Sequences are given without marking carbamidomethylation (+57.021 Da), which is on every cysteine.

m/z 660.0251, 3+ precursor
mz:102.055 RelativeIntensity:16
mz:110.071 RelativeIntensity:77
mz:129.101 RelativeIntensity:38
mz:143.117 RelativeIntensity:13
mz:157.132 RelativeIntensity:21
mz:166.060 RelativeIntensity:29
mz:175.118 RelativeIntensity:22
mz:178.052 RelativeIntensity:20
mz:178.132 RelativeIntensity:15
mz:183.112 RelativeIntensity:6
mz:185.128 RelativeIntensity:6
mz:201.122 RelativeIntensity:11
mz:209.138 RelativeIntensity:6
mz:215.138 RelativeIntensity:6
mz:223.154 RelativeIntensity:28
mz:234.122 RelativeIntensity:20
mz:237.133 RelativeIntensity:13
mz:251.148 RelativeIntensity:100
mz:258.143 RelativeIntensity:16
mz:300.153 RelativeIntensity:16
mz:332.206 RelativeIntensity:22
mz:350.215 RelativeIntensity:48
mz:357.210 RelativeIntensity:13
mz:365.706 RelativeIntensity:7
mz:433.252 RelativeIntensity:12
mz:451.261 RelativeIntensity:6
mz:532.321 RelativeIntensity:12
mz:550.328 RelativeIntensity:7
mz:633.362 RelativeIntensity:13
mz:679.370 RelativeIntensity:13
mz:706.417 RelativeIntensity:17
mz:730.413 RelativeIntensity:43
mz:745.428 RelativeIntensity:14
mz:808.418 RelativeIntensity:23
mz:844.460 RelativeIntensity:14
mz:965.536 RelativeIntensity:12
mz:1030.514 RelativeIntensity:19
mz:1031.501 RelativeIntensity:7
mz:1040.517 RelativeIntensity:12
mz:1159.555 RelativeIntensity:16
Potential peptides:
* IHVVTGVIEGENPSTKAAR (very strong, 98%)
PTMs: none; Precursor mass error: -5.5 ppm; Matched intensity: 67%; Cleavages seen: 10 of 18; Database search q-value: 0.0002; Precursor neutral mass: 1977.053 Da; Order not shown by the fragments: I1-H2, V4-T5, G6-V7, G10-E11, S14-A18
Peak assignments: immonium E at 102.055; immonium H at 110.071; y1 at 175.118; int VT-H2O at 183.112; int VT at 201.122; int HV-CO at 209.138; a2 at 223.154; int HV at 237.133; b2 at 251.148; int VTG at 258.143; int IEG at 300.153; b3-H2O at 332.206; b3 at 350.215; int VVTG at 357.210; y7²⁺ at 365.706; b5-H2O at 532.321; b5 at 550.328; y6 at 633.362; b7 at 706.417; y7 at 730.413; y8 at 844.460; y10 at 1030.514; y11 at 1159.555

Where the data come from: The specimen is from Streptomyces coelicolor A3(2). The proteins were cleaved with trypsin. The peptide ions were fragmented by HCD; the mass spectrometer was Q Exactive.